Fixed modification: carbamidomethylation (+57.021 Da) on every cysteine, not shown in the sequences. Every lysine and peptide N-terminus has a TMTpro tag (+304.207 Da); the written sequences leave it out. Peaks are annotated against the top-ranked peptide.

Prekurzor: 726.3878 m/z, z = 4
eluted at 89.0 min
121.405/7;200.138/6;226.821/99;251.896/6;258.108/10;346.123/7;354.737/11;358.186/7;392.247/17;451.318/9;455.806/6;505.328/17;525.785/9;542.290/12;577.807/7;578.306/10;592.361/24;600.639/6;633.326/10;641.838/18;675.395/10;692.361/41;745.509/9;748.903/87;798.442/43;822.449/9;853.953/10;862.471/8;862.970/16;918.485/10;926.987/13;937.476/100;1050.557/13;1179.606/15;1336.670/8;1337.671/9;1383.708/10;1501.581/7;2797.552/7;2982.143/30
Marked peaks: [(354.74, "y3++ +KTR"), (542.29, "y6++ +MED"), (577.81, "y7++ +A"), (641.84, "y8++ +Q"), (1383.71, "y9+ +T"), (692.36, "y9++"), (748.90, "y10++ +L"), (798.44, "y11++ +V"), (862.47, "y12++ +Q"), (926.99, "y13++ +E"), (392.25, "b1+ +S"), (505.33, "b2+ +L"), (592.36, "b3+ +S"), (822.45, "b5+ +TE"), (937.48, "b6+ +D"), (1050.56, "b7+ +I"), (1179.61, "b8+ +E"), (633.33, "y8-NH3++"), (853.95, "y12-NH3++"), (675.40, "b4-H2O+"), (258.11, "internal-EQ"), (346.12, "internal-TED"), (578.31, "y7++ 13C"), (862.97, "y12++ 13C")]
Rank 1: SLSTEDIEQVLTQAMEDKTR [very strong]
Modified residues: only the fixed ones
Formula: C110[13C]14H210N28[15N]4O44S
Theoretical neutral mass: 2901.5250 Da
Precursor mass error: -1.0 ppm
Explained intensity: 69%
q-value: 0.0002
Precursor neutral mass: 2901.522 Da
Order not shown by the fragments: T4-E5, M15-D17, K18-R20

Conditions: The peptides come from proteins digested with trypsin. The data come from Orbitrap Fusion Lumos.